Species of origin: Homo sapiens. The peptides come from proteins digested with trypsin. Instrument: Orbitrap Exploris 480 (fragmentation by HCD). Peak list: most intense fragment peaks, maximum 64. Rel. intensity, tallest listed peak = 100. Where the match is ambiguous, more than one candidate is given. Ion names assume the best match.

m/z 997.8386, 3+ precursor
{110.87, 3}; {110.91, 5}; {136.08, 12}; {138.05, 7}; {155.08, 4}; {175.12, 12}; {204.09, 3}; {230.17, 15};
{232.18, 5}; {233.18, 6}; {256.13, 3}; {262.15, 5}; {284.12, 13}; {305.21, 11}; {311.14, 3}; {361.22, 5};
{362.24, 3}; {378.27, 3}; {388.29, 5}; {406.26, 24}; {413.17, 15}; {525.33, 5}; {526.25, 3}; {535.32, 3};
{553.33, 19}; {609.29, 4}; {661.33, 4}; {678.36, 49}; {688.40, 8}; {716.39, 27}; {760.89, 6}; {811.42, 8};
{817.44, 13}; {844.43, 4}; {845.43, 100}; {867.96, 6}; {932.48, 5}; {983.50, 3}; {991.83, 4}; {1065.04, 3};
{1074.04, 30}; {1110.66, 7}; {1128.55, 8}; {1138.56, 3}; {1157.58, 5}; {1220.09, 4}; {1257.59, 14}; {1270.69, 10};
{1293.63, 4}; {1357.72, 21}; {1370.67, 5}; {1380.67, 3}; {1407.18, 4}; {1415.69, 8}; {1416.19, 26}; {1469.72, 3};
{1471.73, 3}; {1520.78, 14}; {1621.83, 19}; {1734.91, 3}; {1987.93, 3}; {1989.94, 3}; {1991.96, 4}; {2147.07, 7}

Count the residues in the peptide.
20 amino acid residues.

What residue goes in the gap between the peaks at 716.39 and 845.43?
Peak-to-peak difference 129.04; matches glutamate (E), residue mass 129.04.

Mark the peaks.
b4 845.43; y6 678.36; y16(2+) 1074.04; b3 716.39; b1 406.26; y9 1357.72; y11 1621.83; b2 553.33; internal-EPGE 413.17; b8 1257.59; y10 1520.78; a4 817.44; internal-EPG 284.12; imm(Y) 136.08; y1 175.12; intact tag 305.21; y8 1270.69; b7 1128.55; y11(2+) 811.42; a3 688.40; y7 1110.66; y16 2147.07; y10(2+) 760.89; y12(2+) 867.96; y2 262.15; y13(2+) 932.48; a2 525.33; b9 1370.67; y3 361.22; b14(2+) 1157.58; p-18(3+) 991.83; internal-PG 155.08; y6-17 661.33; y19(2+) 1293.63; y18(2+) 1220.09; y17(2+) 1138.56; internal-PGEEI 526.25; y12 1734.91; b2-18 535.32; internal-FY 311.14; b10 1471.73; a1 378.27; y16-18(2+) 1065.04

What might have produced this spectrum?
#1 (+304.21)-TFYEPGEEITYSC(+57.02)K(+304.21)PGYVSR - high, 99%

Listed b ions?
b1, b2, b3, b4, b7, b8, b9, b10 and b14.

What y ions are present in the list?
y1, y2, y3, y6, y7, y8, y9, y10, y11, y12, y13, y16, y17, y18 and y19.

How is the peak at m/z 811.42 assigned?
The ion y11(2+) accounts for m/z 811.42: the last 11 residues (TYSCKPGYVSR), charge 2+.

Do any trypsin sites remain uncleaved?
Missed sites: 0.